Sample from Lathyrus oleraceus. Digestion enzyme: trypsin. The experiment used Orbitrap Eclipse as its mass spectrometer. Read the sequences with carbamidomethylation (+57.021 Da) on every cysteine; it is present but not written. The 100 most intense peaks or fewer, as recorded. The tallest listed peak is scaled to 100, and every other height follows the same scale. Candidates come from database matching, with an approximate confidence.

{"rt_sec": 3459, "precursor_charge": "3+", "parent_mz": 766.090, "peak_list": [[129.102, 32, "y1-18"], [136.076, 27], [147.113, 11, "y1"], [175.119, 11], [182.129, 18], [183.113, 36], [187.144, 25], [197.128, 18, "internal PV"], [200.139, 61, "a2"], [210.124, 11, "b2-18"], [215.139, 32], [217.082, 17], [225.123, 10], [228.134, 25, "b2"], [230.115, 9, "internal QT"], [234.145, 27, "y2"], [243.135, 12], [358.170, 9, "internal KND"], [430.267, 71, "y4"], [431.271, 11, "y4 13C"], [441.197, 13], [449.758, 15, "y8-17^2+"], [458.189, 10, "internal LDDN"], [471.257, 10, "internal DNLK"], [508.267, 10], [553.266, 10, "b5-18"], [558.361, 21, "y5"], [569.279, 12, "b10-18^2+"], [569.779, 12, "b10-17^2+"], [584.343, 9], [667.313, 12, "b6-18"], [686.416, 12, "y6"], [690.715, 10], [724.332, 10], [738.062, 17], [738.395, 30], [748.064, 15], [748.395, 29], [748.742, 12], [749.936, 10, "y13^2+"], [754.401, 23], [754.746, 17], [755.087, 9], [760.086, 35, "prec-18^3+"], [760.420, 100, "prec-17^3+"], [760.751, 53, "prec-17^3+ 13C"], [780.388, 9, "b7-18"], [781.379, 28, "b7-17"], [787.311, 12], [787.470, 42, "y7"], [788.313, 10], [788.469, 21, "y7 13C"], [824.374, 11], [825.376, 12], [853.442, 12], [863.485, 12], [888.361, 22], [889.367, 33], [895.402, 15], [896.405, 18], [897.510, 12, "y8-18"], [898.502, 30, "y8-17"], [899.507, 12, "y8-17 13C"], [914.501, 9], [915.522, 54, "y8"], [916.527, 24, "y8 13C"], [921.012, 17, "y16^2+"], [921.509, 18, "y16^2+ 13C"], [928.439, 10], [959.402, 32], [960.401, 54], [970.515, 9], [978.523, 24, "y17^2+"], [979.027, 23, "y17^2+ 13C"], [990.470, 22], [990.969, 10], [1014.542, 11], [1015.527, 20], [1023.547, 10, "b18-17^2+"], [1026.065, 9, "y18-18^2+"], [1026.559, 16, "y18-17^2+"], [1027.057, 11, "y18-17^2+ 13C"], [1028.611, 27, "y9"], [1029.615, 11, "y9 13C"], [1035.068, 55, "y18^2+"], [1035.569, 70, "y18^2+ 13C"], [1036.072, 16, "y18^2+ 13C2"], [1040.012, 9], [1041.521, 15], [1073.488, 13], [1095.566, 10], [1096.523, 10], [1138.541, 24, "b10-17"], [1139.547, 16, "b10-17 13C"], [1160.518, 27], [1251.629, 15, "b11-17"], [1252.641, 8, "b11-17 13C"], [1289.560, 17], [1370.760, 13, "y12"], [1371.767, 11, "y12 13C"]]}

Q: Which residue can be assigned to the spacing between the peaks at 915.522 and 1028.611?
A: A difference of 113.089 is observed; it matches leucine or isoleucine (L/I), residue mass 113.084.

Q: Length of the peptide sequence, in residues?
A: 20 residues long.

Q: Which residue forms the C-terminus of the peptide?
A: Lysine, symbol K.

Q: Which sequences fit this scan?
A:
1. QVLDDNLKNDLIQTQKPVSK: 0.99

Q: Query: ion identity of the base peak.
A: Ion prec-17^3+ is the peak at m/z 760.420: the whole peptide after loss of ammonia.

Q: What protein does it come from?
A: ALBINO3-like protein 1 (KIW84_052808, A0A9D4WQV0, Pisum sativum), residues 356 to 375.

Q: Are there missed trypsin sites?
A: missed=1; after K8.

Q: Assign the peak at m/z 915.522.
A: The ion observed at m/z 915.522 is y8. It represents the last 8 residues (QTQKPVSK), charge 1+.